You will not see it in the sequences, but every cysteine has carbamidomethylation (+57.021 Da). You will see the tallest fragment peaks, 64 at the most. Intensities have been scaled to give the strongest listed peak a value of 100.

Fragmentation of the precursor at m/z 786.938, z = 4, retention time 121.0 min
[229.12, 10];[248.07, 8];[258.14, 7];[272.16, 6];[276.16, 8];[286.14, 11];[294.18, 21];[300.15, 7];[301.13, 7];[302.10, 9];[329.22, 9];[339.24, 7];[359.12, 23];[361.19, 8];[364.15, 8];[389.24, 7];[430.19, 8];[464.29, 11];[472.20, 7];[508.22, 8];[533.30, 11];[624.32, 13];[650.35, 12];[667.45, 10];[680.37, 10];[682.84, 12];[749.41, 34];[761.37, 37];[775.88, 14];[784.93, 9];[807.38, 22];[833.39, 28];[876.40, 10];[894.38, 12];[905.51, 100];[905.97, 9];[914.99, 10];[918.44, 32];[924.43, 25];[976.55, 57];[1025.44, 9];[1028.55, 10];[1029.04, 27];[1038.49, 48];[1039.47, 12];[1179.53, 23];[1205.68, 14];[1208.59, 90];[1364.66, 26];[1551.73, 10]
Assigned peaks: y2+ +EK (276.16), y3+ +I (389.24), y5+ +NF (650.35), y6+ +V (749.41), y8+ +GV (905.51), y9+ +A (976.55), b3+ +KIS (329.22), b6+ +PLK (667.45), b15++ (784.93), b20++ (1028.55), y2-H2O+ (258.14), b18-NH3++ (905.97), internal TGI (272.16), internal GID (286.14), internal DAI (300.15), internal PLK (339.24), internal VNF (361.19), internal TFD (364.15)
Likeliest peptide: KISPLKPAADAITFDTTGIDIAGVVNFIEK (fairly high, 90%)
Modifications: none
Calculated monoisotopic mass: 3143.7118 Da
Cleavages seen: 10 of 29
Source protein: Cytidylate kinase (cmk, Q8DV23)
Residues: 189-218
Organism: Streptococcus mutans
Neutral mass: 3143.723 Da

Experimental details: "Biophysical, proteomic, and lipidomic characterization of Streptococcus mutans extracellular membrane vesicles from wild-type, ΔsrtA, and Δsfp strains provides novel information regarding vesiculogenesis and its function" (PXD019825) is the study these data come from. Source organism: Streptococcus mutans serotype C. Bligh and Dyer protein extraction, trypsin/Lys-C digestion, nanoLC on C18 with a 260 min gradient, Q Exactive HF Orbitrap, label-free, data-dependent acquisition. Sample details: material: cytoplasmic membrane; medium: Terleckyj defined medium; genotype: srtA deletion. The proteins underwent trypsin digestion. The mass spectrometer was Q Exactive HF.